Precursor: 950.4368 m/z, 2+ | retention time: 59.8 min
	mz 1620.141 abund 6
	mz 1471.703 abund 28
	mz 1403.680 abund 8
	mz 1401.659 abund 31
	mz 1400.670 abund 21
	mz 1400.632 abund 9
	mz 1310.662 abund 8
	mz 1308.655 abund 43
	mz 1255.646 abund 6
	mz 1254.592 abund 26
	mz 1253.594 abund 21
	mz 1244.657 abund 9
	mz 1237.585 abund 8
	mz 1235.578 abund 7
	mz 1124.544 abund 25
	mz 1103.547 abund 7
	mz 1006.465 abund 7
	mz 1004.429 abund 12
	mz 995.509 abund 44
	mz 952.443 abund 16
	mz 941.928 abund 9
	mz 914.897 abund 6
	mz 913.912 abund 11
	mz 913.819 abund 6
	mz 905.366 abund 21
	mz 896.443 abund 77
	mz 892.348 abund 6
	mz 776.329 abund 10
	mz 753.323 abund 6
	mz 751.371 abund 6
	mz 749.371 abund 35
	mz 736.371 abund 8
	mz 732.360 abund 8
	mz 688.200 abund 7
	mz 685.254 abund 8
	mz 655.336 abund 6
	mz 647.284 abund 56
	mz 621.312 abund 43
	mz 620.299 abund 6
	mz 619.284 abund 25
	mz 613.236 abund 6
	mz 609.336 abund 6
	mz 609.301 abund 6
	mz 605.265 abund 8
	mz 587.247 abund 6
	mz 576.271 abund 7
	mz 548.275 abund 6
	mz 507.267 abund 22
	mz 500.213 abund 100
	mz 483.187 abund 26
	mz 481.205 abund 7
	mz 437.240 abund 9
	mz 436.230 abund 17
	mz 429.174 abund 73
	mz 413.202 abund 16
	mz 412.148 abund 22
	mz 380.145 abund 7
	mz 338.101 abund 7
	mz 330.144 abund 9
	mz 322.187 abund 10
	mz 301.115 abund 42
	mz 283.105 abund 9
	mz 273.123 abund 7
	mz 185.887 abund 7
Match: [+57.0215]-NEQAFEEVFQNANFR
Confidence in the match: favoured, 70%
Measured neutral mass: 1898.859 Da
What each peak is: {"y2+": 322.187, "y3+": 436.230, "y4+": 507.267, "y5+": 621.312, "y6+": 749.371, "y7+": 896.443, "y8+": 995.509, "y9+": 1124.544, "y10+": 1253.594, "y11+": 1400.670, "y12+": 1471.703, "b2+": 301.115, "b3+": 429.174, "b4+": 500.213, "b5+": 647.284, "b6+": 776.329, "b7+": 905.366, "b8+": 1004.429, "y10-H2O+": 1235.578, "b2-H2O+": 283.105, "b3-NH3+": 412.148, "b4-NH3+": 483.187, "a2+": 273.123, "a5+": 619.284, "precursor-NH3++": 941.928, "y10+ M+1": 1254.592}

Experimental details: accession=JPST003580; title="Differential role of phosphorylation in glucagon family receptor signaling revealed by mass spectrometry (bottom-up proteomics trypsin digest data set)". Sampled organism(s): Homo sapiens. The sample: strain: FreeStyle 293-F; material: cells; treatment: vehicle (DMSO); time: 10 min. The digestion used trypsin.